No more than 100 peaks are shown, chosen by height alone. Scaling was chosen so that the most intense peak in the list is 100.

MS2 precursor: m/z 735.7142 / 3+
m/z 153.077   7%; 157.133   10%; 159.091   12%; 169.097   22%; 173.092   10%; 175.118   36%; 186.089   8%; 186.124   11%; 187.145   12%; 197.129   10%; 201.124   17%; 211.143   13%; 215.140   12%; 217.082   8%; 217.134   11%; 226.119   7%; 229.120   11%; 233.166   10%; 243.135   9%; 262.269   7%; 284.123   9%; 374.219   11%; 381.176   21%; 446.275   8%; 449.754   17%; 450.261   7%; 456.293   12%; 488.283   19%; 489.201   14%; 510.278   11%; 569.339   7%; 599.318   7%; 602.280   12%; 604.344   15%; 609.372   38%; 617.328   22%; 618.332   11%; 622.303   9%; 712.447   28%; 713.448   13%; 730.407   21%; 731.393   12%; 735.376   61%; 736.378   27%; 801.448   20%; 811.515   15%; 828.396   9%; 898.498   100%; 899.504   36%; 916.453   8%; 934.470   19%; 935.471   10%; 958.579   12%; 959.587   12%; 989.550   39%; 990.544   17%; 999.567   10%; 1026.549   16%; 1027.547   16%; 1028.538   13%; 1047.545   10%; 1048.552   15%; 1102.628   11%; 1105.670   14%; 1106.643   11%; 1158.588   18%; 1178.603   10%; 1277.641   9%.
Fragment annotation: 175.118: y1, 446.275: b4, 449.754: y8^2, 488.283: y4, 489.201: internal PFED, 599.318: y5-18, 602.280: internal PFEDL, 617.328: y5, 618.332: y5 iso1, 730.407: y6, 801.448: y7, 898.498: y8, 899.504: y8 iso1, 916.453: b8-18, 934.470: b8, 935.471: b8 iso1, 1047.545: b9, 1158.588: y10, 1178.603: b10
Matches:
1. FGKLPFEDLMEPAIEIAER - 99%
Chemical formula: C101H157N23O30S
Intensity explained: 36%
Backbone bonds with an ion: 10 of 18
Taxon: Cupriavidus metallidurans
Stretches of unproven order: F1-L4, P5-D8, I16-E18

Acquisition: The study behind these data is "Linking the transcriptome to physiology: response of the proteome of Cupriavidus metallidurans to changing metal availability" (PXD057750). Organism of origin: Cupriavidus metallidurans CH34. Sample details: medium: Tris-buffered mineral salt medium with sodium gluconate. Proteolysis: trypsin. Spectra were recorded on Orbitrap Exploris 480 using HCD fragmentation.